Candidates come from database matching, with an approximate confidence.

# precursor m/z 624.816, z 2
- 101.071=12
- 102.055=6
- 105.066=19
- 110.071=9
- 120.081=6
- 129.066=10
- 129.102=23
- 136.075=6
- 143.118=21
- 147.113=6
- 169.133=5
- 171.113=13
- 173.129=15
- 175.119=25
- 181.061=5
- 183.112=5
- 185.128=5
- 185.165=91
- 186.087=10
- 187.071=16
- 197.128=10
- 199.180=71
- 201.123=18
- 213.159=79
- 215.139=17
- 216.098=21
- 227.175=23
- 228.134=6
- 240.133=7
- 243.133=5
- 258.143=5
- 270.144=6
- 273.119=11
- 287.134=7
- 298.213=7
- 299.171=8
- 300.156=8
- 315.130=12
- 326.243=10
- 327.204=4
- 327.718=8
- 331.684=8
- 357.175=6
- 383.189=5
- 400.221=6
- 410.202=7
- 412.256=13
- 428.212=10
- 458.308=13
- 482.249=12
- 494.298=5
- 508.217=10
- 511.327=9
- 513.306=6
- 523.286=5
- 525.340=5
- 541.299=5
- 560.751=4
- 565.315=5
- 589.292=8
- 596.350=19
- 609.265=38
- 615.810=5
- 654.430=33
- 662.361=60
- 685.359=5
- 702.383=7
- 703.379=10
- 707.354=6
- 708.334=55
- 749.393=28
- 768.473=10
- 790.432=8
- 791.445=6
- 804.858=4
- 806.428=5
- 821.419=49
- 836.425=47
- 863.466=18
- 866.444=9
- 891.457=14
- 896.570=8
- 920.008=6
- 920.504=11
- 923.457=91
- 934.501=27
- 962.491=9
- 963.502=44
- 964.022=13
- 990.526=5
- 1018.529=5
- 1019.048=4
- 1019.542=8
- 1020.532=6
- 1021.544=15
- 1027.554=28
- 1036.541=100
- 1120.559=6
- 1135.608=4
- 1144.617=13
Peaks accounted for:
175.119,y1
508.217,y4
609.265,y5
708.334,y6
821.419,y7
934.501,y8
1120.559,y10
129.066,b2
186.087,b3
315.130,b4
428.212,b5
541.299,b6
273.119,y2-NH3
410.202,b5-H2O
523.286,b6-H2O
101.071,a2
287.134,a4
400.221,a5
513.306,a6
615.810,precursor-H2O^2
102.055,immonium E
Candidate: GAGELLVTSMDR, probability 99%
Modified residues: none; Elemental formula: C51H89N15O19S; Monoisotopic mass: 1247.6180 Da; Matched intensity: 20%; Bond coverage: 8 of 11; Neutral mass: 1247.617 Da; Residues the ladder does not order: G1-A2, S9-D11
Apparently also in the isolation window: LVLSSSPGGYLR [z=2] - b2 213.159, b3 326.243, y6 662.361, y7 749.393, y8 836.425, y9 923.457, y10 1036.541, y11 1135.608

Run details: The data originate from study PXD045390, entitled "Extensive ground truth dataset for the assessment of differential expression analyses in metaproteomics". Digest: trypsin. Which instrument and fragmentation? Orbitrap Exploris 480 and HCD.